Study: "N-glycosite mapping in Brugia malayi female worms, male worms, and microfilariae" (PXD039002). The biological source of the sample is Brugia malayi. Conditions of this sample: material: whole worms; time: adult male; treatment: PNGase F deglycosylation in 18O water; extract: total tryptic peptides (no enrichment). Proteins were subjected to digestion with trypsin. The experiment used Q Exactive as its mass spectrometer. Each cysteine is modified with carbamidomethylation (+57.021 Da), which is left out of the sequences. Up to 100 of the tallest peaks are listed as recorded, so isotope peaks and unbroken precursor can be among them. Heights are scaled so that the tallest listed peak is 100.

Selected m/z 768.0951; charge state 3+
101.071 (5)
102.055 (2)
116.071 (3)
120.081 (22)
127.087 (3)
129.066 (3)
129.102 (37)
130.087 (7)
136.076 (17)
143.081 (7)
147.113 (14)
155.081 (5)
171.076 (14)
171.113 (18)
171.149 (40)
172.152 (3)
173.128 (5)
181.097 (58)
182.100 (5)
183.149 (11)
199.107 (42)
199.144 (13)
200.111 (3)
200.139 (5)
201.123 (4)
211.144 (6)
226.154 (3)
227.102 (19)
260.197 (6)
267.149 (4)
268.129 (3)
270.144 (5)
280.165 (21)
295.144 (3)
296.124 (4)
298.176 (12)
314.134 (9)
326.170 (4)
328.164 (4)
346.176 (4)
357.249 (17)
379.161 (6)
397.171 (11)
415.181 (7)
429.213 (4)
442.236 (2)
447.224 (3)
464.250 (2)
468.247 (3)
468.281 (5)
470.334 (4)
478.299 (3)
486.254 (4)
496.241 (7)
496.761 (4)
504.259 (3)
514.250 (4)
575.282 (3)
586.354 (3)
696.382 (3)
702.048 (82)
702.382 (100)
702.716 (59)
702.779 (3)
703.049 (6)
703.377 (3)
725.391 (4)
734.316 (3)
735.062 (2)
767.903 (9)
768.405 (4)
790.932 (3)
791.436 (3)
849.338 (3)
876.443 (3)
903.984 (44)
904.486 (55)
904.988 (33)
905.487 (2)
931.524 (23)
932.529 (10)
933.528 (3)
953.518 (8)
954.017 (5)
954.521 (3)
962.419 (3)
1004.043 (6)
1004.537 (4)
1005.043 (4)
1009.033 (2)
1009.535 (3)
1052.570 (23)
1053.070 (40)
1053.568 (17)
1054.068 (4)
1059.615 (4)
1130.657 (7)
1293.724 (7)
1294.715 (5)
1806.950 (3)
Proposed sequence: VVPTVPESTVYAKPTFTQPLK
Confidence: 0.99
Modified residues: none | Calculated mass: 2301.2620 Da | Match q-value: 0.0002 | Taxon: Brugia malayi | Measured neutral mass: 2301.263 Da | Order taken from the database: P6-E7, S8-V10, P14-F16, T17-Q18
Peak labels: 147.113 = y1, 260.197 = y2, 357.249 = y3, 586.354 = y5, 931.524 = y8, 1059.615 = y9, 1130.657 = y10, 1293.724 = y11, 790.932 = y14++, 1806.950 = y16, 903.984 = y16++, 953.518 = y17++, 1004.043 = y18++, 1052.570 = y19++, 702.048 = y19+++, 199.144 = b2, 129.102 = y1-H2O, 130.087 = y1-NH3, 468.281 = y4-NH3, 478.299 = b5-H2O, 171.149 = a2, 280.165 = VPT-H2O internal, 296.124 = PES-H2O internal, 298.176 = VPT internal, 314.134 = PES internal, 326.170 = VPE internal, 328.164 = PTF-H2O internal, 346.176 = PTF internal, 415.181 = PEST internal, 447.224 = PTFT internal, 514.250 = PESTV internal, 575.282 = PTFTQ internal, 101.071 = Q immonium, 102.055 = E immonium, 120.081 = F immonium, 136.076 = Y immonium, 172.152 = a2 13C, 702.382 = y19+++ 13C, 702.716 = y19+++ 13C2, 703.049 = y19+++ 13C3, 791.436 = y14++ 13C, 904.486 = y16++ 13C, 904.988 = y16++ 13C2, 905.487 = y16++ 13C3, 932.529 = y8 13C, 933.528 = y8 13C2, 954.017 = y17++ 13C, 954.521 = y17++ 13C2, 1004.537 = y18++ 13C, 1005.043 = y18++ 13C2, 1053.070 = y19++ 13C, 1053.568 = y19++ 13C2, 1054.068 = y19++ 13C3